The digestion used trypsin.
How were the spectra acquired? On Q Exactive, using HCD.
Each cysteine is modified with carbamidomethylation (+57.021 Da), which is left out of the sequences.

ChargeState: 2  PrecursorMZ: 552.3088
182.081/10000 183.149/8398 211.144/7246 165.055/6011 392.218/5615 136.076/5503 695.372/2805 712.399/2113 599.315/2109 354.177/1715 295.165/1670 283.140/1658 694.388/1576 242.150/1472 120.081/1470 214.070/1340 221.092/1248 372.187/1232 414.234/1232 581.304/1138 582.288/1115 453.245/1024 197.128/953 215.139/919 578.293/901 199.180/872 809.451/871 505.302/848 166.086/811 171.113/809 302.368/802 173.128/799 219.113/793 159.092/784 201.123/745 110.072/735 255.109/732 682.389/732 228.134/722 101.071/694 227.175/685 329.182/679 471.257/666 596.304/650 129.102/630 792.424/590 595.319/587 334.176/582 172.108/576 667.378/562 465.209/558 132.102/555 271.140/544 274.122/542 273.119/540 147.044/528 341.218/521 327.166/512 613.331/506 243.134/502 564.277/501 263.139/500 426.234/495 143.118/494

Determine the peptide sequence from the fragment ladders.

Precursor m/z 552.3088, charge 2+, neutral mass 1102.603 Da.

Reading the y ions from the C-terminus, with water plus a proton (19.018) as the start:
y1 182.081: +163.063 = Y
y2 295.165: +113.084 = L/I
y3 392.218: +97.053 = P
y4 505.302: +113.084 = L/I
Last y ion to whole peptide (MH+): 598.31 = an open gap

The b ions, taken from the N-terminus, build up from a proton (1.007):
b? 271.140: +270.133 = maybe N + R; order not shown
b? 372.187: +101.047 = T
b? 471.257: +99.070 = V
b? 599.315: +128.058 = Q
b? 712.399: +113.084 = L/I
b? 809.451: +97.052 = P
Step from the final b ion to the whole peptide (MH+ - H2O): 276.15 = maybe L/I + Y; order not shown

Result: [gap 270.133]TVQLPLY, incomplete where a mass is shown. Mass does not tell L from I, so L stands for either.

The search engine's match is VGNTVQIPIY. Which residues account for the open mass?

270.133 = VGN (calculated 270.133)
The peptide's calculated mass is 1102.602 Da.

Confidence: very high
Explained peaks:
- 101.071: Imm-Q
- 129.102: a2
- 136.076: Imm-Y
- 173.128: TV-CO internal
- 182.081: y1
- 183.149: IP-CO internal
- 201.123: TV internal
- 211.144: IP internal
- 228.134: VQ internal
- 242.150: QI internal
- 255.109: GNT-H2O internal
- 271.140: b3
- 273.119: GNT internal
- 295.165: y2
- 329.182: TVQ internal
- 341.218: VQI internal
- 354.177: b4-H2O
- 372.187: b4
- 392.218: y3
- 453.245: b5-H2O
- 471.257: b5
- 505.302: y4
- 581.304: b6-H2O
- 582.288: b6-NH3
- 599.315: b6
- 694.388: b7-H2O
- 695.372: b7-NH3
- 712.399: b7
- 792.424: b8-NH3
- 809.451: b8